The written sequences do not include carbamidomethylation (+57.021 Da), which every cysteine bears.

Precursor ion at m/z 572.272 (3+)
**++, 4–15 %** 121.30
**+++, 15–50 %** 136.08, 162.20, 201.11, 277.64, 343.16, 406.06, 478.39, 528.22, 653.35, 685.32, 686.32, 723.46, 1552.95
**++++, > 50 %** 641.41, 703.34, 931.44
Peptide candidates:
* MPATFHVPMPSDTQR, probability 0.60
Fragment matches: 703.34 y6, 931.44 y8, 685.32 b6, 343.16 b6++, 686.32 y6-NH3, 201.11 a2

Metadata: In terms of species, the sample is from Trichoplusia ni. Sample conditions: strain: High Five cells; material: purified recombinant human UBR4/KCMF1/CALM1 complex with copurified insect proteins; extract: HisTrap affinity and size-exclusion purification. Digestion was done with trypsin. Data were collected with HCD fragmentation on Orbitrap Exploris 480.